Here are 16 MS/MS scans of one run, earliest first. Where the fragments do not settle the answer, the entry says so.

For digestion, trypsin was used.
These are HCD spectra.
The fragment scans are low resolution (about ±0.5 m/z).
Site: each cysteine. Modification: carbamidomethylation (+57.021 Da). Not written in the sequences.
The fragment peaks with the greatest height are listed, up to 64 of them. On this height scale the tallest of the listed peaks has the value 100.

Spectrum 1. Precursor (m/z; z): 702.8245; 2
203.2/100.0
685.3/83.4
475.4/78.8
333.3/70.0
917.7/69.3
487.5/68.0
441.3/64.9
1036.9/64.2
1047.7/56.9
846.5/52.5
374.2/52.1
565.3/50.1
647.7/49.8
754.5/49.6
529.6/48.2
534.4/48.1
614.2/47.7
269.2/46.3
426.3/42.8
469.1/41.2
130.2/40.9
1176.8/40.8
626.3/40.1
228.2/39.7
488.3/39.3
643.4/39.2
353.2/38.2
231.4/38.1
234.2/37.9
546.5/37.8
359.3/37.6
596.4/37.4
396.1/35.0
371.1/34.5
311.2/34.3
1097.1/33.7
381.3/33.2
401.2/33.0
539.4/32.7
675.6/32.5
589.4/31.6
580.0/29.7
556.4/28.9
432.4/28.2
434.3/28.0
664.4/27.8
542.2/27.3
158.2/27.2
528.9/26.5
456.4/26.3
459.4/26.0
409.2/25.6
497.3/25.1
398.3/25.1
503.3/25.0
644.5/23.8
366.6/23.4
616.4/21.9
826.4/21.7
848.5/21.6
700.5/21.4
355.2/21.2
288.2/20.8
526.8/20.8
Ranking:
1. MVQEAEQNAAADK (0.99)
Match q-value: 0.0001
Protein: Chaperone protein DnaK (dnaK, Q9RY23)
Protein positions: 511-523
Taxon: Deinococcus radiodurans
Residues whose order the peaks leave open: M1-Q3, E6-Q7, A11-K13
Interpreted peaks:
a2	203.2
y3	333.3
b3	359.3
y9++	459.4
y5	475.4
b5-NH3	542.2
y6	589.4
y7-NH3	700.5
y8	846.5
y9	917.7

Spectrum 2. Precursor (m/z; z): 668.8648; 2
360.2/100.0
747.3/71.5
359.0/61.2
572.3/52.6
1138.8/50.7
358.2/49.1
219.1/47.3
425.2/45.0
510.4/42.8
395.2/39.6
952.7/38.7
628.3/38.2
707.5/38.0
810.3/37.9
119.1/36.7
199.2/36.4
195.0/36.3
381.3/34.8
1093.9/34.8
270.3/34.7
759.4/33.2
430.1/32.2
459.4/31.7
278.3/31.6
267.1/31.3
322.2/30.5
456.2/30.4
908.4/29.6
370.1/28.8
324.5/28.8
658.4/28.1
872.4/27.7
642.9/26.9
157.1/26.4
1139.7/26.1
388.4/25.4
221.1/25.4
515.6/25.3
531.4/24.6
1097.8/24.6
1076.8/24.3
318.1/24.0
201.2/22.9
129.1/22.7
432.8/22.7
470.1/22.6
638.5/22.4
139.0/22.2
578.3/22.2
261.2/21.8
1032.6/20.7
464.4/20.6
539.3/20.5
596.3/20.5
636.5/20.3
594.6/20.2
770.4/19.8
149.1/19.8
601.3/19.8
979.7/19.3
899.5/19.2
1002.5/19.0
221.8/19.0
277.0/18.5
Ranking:
1. VVIEHTSVNPNK (0.90)
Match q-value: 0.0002
Protein: Arginine--tRNA ligase (argS, Q9RRC4)
Protein positions: 107-118
Taxon: Deinococcus radiodurans
Residues whose order the peaks leave open: I3-H5, S7-N9, N11-K12
Interpreted peaks:
y1-H2O	129.1
b2	199.2
y2	261.2
y3	358.2
b5	578.3
y6	658.4
y7	759.4
b9	979.7
y10	1138.8
y10 M+1	1139.7

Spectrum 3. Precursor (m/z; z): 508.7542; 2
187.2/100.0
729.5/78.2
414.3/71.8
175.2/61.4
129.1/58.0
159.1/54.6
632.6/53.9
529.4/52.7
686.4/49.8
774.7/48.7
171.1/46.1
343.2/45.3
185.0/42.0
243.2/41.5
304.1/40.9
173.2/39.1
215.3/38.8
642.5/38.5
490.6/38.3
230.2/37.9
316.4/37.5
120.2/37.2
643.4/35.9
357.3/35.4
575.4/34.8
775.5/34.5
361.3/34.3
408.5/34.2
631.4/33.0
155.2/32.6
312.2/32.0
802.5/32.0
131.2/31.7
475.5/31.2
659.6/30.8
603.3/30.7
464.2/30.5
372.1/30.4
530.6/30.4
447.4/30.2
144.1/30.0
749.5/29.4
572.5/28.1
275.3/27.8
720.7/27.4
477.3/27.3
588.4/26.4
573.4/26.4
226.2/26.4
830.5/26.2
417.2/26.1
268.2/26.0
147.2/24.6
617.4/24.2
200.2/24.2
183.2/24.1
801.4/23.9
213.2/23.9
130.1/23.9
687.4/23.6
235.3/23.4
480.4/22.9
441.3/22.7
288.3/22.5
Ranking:
1. DATSLDAPAR (0.99)
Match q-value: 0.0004
Protein: Glutamyl-tRNA(Gln) amidotransferase subunit A (gatA, Q9RTA9)
Protein positions: 233-242
Taxon: Deinococcus radiodurans
Residues whose order the peaks leave open: D1-A2, P8-A9
Interpreted peaks:
a2	159.1
y1	175.2
b2	187.2
b3	288.3
y3	343.2
y4	414.3
y5	529.4
b6	603.3
y6	642.5
y7	729.5
y8	830.5

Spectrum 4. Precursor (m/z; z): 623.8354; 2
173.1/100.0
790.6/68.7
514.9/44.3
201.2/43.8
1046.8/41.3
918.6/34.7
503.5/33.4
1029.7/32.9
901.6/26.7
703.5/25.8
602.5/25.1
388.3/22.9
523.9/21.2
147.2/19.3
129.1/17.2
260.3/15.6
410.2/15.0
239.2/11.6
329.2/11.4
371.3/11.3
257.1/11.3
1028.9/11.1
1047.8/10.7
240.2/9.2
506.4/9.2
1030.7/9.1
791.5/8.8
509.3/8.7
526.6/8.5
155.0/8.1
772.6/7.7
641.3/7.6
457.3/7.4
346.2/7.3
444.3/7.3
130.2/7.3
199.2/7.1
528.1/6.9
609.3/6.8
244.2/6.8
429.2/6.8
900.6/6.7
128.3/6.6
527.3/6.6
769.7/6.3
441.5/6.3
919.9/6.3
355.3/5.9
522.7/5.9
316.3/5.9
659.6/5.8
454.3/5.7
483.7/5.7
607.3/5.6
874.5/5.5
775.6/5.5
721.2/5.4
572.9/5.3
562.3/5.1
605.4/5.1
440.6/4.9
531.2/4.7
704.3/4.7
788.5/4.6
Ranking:
1. TVQQSTVDQLK (0.99)
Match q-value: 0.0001
Protein: Phage shock protein A homolog (DR_1473, Q9RUB7)
Protein positions: 109-119
Taxon: Deinococcus radiodurans
Residues whose order the peaks leave open: T1-V2
Interpreted peaks:
y1	147.2
a2	173.1
b2	201.2
y2	260.3
b3	329.2
y3-NH3	371.3
y3	388.3
b4	457.3
y4	503.5
y9-H2O++	514.9
y9++	523.9
b5-NH3	527.3
y5	602.5
y6	703.5
y7-H2O	772.6
y7	790.6
y7 M+1	791.5
y8-H2O	900.6
y8-NH3	901.6
y8	918.6
y9-NH3	1029.7
y9-NH3 M+1	1030.7
y9	1046.8
y9 M+1	1047.8

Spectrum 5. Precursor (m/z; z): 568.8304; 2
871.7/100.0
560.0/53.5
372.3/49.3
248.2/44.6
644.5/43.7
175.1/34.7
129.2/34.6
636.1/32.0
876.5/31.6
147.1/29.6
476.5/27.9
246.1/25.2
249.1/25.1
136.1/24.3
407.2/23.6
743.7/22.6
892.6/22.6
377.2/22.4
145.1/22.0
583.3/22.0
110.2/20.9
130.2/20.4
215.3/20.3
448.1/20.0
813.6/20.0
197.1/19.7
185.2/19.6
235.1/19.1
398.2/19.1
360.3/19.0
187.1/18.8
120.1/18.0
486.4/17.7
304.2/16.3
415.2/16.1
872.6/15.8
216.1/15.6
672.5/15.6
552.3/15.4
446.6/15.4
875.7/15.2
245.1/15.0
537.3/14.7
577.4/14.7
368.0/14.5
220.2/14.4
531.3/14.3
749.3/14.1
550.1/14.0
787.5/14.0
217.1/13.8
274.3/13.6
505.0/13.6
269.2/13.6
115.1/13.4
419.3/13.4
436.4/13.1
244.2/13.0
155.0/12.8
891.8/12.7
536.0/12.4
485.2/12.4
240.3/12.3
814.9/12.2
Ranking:
1. QHGAVILGVSR (0.99)
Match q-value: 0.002
Protein: thioredoxin-dependent peroxiredoxin (DR_0846, Q9RW23)
Protein positions: 75-85
Taxon: Deinococcus radiodurans
Residues whose order the peaks leave open: G3-A4, L7-V9
Interpreted peaks:
H immonium	110.2
y1	175.1
y2-H2O	244.2
b2-H2O	248.2
y7++	372.3
b4-NH3	377.2
y9++	436.4
y10++	505.0
y5	531.3
precursor-H2O++	560.0
y6	644.5
y7	743.7
y9	871.7
y9 M+1	872.6
b9	875.7

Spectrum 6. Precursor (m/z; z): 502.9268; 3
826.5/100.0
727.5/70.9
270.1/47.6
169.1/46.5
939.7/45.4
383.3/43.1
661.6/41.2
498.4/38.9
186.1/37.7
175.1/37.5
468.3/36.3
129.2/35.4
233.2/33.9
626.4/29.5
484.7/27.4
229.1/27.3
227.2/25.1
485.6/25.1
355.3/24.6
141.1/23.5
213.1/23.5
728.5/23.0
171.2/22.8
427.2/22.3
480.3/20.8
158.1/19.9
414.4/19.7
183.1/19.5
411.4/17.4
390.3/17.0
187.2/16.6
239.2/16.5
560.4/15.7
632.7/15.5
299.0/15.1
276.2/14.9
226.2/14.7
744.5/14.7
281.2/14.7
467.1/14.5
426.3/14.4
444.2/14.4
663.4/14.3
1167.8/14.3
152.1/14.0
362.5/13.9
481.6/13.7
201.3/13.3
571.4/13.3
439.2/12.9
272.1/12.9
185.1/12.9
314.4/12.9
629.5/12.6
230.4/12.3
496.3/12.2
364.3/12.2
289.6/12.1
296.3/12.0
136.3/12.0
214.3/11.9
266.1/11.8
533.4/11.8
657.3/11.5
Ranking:
1. GQGPDLIVTQAHDR (0.99)
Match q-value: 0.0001
Protein: Maltose ABC transporter, periplasmic maltose-binding protein (DR_0561, Q9RWV4)
Protein positions: 71-84
Taxon: Deinococcus radiodurans
Residues whose order the peaks leave open: G1-Q2, G3-P4, D5-L6, H12-D13
Interpreted peaks:
a2 or y1-NH3	158.1
y1	175.1
b2	186.1
b3-NH3	226.2
y6++	364.3
y3	427.2
y4-H2O	480.3
y4	498.4
y5	626.4
y12++	661.6
b7-H2O	663.4
y6	727.5
y6 M+1	728.5
y7	826.5
y8	939.7
y10	1167.8

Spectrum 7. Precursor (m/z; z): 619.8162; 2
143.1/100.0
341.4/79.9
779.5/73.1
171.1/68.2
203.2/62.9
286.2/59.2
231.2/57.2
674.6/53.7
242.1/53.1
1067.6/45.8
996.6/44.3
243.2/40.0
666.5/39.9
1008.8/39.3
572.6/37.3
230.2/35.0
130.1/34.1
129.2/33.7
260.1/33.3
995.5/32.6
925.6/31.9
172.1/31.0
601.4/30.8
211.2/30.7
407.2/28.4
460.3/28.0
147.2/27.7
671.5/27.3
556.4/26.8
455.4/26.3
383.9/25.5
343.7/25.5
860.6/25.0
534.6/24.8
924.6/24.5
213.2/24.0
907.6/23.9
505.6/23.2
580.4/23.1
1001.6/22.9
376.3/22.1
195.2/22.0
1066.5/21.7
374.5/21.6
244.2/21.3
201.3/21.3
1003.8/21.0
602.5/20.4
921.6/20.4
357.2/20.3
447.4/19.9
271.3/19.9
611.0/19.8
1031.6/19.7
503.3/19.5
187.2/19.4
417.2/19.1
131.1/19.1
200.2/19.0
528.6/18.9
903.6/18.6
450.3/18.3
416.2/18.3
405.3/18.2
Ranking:
1. TETQIYENIK (0.99)
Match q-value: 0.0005
Residues whose order the peaks leave open: T1-E2
Interpreted peaks:
y1-H2O	129.2
y1	147.2
a2	203.2
b2-H2O	213.2
b2	231.2
y2-H2O	242.1
y2	260.1
y3	374.5
b4	460.3
y4	503.3
b5-NH3	556.4
precursor-H2O++	611.0
y5	666.5
y6	779.5
y7	907.6
y8	1008.8

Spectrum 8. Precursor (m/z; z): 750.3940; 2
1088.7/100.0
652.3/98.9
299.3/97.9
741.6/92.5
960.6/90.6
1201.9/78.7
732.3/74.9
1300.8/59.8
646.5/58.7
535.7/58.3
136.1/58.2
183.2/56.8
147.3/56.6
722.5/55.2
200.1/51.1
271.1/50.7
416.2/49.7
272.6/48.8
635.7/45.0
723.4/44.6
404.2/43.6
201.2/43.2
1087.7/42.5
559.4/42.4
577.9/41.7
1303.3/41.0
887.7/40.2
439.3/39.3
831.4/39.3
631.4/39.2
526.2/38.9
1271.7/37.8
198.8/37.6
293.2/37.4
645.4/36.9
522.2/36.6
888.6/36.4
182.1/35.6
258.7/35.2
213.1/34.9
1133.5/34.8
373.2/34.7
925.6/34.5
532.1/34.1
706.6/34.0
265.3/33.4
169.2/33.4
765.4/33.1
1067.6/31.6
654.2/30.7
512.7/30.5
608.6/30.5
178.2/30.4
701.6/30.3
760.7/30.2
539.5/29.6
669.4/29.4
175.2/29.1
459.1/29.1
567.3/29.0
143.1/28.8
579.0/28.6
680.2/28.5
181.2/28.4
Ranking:
1. QAVIQEAEASGQIR (0.99)
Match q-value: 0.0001
Protein: Carbonic anhydrase (DR_2238, Q9RS89)
Protein positions: 227-240
Taxon: Deinococcus radiodurans
Residues whose order the peaks leave open: Q1-A2, A9-I13
Interpreted peaks:
y1	175.2
b2-H2O	182.1
b2-NH3	183.2
b2	200.1
b3	299.3
y3 or y8++	416.2
y6	631.4
b6	669.4
precursor-H2O++	741.6
y7	760.7
y8	831.4
y9	960.6
y10	1088.7
y11	1201.9
y12	1300.8

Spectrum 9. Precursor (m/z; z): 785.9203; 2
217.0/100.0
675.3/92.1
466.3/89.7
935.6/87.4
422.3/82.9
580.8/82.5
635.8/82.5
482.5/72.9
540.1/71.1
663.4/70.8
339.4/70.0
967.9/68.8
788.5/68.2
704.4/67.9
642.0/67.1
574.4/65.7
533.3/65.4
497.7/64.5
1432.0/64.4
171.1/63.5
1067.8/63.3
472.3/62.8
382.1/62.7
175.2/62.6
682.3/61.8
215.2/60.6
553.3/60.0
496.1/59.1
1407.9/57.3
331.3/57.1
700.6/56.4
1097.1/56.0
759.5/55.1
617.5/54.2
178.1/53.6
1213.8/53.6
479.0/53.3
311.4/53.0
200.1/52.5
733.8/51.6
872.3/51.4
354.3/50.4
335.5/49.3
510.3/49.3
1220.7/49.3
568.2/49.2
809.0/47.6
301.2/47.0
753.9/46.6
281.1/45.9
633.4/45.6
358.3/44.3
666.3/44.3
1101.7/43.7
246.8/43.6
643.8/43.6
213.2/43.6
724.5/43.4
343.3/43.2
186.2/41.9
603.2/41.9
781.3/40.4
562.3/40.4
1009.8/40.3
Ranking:
1. GENLGGLIITHYQR (0.70)
Interpreted peaks:
y1	175.2
b3	301.2
y3	466.3
b6-H2O	510.3
y4	603.2
y5	704.4

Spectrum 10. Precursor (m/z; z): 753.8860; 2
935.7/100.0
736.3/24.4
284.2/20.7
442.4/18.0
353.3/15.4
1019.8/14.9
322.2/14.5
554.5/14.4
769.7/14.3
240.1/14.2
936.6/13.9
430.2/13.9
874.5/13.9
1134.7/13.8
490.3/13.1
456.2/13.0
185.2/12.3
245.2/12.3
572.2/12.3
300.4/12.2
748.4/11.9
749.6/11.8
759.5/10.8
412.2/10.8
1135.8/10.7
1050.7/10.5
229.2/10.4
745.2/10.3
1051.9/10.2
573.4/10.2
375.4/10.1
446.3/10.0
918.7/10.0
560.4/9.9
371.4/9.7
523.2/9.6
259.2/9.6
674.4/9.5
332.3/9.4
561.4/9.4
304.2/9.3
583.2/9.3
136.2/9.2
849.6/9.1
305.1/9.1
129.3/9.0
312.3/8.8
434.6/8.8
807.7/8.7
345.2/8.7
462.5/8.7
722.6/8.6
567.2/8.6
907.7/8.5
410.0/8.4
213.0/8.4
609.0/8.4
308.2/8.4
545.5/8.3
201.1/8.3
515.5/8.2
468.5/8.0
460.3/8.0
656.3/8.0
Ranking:
1. TSLADTGLSTLDGQK (0.90)
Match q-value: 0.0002
Protein: 2-hydroxyacid dehydrogenase, putative (DR_1701, Q9RTQ5)
Protein positions: 131-145
Taxon: Deinococcus radiodurans
Residues whose order the peaks leave open: T1-A4, G7-L8, S9-T10, L11-D12, G13-K15
Interpreted peaks:
b3-H2O	284.2
y3	332.3
a4	345.2
a5	460.3
y5	560.4
precursor-H2O++	745.2
y7	748.4
b8	759.5
y9	918.7
y10	1019.8
y11	1134.7
y11 M+1	1135.8

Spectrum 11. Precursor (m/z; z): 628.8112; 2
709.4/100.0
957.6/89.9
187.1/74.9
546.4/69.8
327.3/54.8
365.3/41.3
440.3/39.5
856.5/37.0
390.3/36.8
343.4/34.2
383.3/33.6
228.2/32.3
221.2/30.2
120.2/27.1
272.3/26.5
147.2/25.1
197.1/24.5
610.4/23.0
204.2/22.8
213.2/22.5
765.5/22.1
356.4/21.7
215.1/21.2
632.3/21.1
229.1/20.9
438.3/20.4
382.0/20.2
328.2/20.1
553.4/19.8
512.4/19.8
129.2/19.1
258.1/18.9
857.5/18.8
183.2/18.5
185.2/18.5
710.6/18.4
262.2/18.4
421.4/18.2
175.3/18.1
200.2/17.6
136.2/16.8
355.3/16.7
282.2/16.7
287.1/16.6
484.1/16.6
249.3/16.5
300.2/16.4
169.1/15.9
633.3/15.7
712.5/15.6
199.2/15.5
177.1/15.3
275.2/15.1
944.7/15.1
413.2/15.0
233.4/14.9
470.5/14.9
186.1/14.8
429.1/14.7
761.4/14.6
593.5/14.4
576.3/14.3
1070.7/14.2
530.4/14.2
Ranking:
1. EGLTFYGVDAGK (0.99)
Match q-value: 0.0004
Protein: UDP-N-acetylglucosamine--N-acetylmuramyl-(pentapeptide) pyrophosphoryl-undecaprenol N-acetylglucosamine transferase (murG, Q9RWP0)
Protein positions: 49-60
Taxon: Deinococcus radiodurans
Residues whose order the peaks leave open: E1-G2, G7-V8
Interpreted peaks:
F immonium	120.2
y1-H2O	129.2
Y immonium	136.2
y1	147.2
b2-H2O	169.1
b2	187.1
y2	204.2
a3	272.3
y3	275.2
b3-H2O	282.2
b3	300.2
y7++	355.3
b4-H2O	383.3
y4	390.3
b5-H2O	530.4
y6	546.4
y7	709.4
y7 M+1	710.6
y8	856.5
y8 M+1	857.5
y9	957.6
y10	1070.7

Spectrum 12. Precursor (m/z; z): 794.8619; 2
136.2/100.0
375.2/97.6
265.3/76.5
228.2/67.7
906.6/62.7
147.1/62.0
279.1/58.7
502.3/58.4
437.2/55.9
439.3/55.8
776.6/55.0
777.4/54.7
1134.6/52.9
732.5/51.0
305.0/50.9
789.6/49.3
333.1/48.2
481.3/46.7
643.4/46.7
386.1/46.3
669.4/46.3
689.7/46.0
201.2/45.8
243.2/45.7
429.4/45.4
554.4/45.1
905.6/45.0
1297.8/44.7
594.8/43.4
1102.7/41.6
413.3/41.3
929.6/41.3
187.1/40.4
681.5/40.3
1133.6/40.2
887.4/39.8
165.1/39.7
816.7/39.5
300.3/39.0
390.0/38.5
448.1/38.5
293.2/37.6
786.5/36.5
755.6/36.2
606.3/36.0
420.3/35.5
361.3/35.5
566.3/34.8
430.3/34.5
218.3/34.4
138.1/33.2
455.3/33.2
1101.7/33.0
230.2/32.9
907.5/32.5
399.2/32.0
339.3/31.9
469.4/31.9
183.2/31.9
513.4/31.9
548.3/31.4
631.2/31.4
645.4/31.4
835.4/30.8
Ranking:
1. EYYDLEGLWSDAK (0.99)
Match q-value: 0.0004
Protein: Ribosomal silencing factor RsfS (rsfS, Q9RRB4)
Protein positions: 100-112
Taxon: Deinococcus radiodurans
Residues whose order the peaks leave open: E1-Y2, D4-L5, G7-L8
Interpreted peaks:
Y immonium	136.2
y1	147.1
y2	218.3
b2	293.2
y3	333.1
y4	420.3
y5	606.3
y7	776.6
y8	905.6
y10	1133.6

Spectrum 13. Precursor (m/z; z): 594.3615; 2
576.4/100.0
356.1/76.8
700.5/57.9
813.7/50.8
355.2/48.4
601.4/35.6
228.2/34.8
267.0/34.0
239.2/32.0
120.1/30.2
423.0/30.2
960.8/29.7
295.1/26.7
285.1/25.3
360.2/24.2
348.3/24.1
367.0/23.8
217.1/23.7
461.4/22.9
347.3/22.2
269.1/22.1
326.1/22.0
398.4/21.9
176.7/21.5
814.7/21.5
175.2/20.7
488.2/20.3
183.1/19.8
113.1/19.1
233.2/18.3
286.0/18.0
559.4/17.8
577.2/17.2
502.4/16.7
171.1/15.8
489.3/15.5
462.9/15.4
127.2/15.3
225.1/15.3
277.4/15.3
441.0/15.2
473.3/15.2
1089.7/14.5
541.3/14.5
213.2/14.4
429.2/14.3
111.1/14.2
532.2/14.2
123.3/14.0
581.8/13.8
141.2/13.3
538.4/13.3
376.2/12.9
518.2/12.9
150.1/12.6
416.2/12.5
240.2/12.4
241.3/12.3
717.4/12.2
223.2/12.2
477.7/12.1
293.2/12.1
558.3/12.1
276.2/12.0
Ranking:
1. VGAFIVLEALR (0.99)
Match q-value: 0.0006
Protein: Endoglucanase, putative (DR_0229, Q9RXS7)
Protein positions: 203-213
Taxon: Deinococcus radiodurans
Residues whose order the peaks leave open: V1-A3, L7-L10
Interpreted peaks:
F immonium	120.1
y1	175.2
b3	228.2
a4	347.3
y4 or b5	488.2
a6	559.4
y5	601.4
y6	700.5
y7	813.7
y7 M+1	814.7
y8	960.8

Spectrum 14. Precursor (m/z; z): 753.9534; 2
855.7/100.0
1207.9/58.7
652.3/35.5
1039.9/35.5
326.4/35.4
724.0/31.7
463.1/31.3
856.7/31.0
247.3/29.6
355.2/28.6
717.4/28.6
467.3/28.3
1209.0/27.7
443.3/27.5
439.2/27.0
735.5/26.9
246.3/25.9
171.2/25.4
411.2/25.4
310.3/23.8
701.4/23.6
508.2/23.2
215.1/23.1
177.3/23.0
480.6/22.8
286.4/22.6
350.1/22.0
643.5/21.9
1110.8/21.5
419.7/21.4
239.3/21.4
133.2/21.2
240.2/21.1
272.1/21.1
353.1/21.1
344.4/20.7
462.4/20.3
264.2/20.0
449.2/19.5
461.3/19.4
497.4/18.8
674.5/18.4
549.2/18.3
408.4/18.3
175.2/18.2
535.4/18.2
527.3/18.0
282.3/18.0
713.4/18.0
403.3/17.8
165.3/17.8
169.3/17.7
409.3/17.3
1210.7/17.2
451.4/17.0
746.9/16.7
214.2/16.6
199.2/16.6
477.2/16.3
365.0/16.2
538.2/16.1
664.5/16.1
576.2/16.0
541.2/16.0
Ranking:
1. VSLPAALPNVLSGLR (0.90)
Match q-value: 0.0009
Protein: ABC transporter, permease protein, CysTW family (DR_2197, Q9RSC8)
Protein positions: 188-202
Taxon: Deinococcus radiodurans
Residues whose order the peaks leave open: V1-L3, A6-L7, P8-L14
Interpreted peaks:
b2-H2O	169.3
y1	175.2
b3-H2O	282.3
y13-H2O++ or b7	652.3
y8	855.7
y8 M+1	856.7
y10	1039.9
y11	1110.8
y12	1207.9
y12 M+1	1209.0

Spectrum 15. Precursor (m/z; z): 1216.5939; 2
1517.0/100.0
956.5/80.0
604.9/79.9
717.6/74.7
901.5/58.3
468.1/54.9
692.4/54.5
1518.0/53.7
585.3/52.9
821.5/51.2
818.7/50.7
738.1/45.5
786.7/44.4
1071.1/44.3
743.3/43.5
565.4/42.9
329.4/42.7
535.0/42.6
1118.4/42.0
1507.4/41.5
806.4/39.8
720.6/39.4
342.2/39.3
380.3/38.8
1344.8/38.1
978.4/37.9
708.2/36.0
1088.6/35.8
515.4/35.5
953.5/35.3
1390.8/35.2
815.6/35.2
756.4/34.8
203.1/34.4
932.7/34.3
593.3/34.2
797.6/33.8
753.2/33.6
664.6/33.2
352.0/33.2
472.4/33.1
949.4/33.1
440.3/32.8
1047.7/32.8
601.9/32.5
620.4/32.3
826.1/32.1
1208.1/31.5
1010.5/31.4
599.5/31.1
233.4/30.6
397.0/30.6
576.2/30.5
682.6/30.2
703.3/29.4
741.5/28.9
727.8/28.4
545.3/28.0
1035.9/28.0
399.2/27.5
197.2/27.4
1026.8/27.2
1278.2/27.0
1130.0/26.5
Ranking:
1. TTNAAGESALGDLIADSQLAATADR (0.90)
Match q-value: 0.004
Protein: 5`-nucleotidase family protein (DR_0505, Q9RX10)
Protein positions: 379-403
Taxon: Deinococcus radiodurans
Residues whose order the peaks leave open: N3-A9, G11-D12, S17-Q18, L19-R25
Interpreted peaks:
b2	203.1
y7	717.6
y16++	815.6
y9	932.7
b11-NH3	956.5
y10	1047.7
b12	1088.6
y11	1118.4
precursor-H2O++	1208.1
y13	1344.8
y15	1517.0
y15 M+1	1518.0

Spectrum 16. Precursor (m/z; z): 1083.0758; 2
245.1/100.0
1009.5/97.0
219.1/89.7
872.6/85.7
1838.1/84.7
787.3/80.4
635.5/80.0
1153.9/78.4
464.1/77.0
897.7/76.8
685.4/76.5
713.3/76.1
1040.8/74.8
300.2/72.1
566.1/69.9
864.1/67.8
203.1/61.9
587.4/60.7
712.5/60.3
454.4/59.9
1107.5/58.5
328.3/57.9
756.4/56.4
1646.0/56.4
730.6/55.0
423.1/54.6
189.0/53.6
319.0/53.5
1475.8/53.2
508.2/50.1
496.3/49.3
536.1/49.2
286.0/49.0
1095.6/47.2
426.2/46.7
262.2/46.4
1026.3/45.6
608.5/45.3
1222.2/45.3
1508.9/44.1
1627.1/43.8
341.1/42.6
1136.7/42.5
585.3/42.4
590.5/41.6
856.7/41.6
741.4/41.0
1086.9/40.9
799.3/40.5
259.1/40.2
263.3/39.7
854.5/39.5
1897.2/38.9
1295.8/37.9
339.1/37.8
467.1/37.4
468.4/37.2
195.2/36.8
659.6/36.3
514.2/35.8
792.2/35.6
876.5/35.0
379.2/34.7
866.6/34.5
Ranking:
1. GAAQANAELGELPADVADLIVK (0.90)
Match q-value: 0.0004
Protein: Fumarate hydratase class II (fumC, Q9RR70)
Protein positions: 56-77
Taxon: Deinococcus radiodurans
Residues whose order the peaks leave open: G1-Q4, A5-E8, L9-E11, P13-A14, D15-A17, D18-K22
Interpreted peaks:
b4	328.3
y4-H2O	454.4
b6-NH3	496.3
y5	587.4
b8	713.3
b10-NH3	866.6
y8	872.6
y10	1040.8
y11	1153.9
y18	1838.1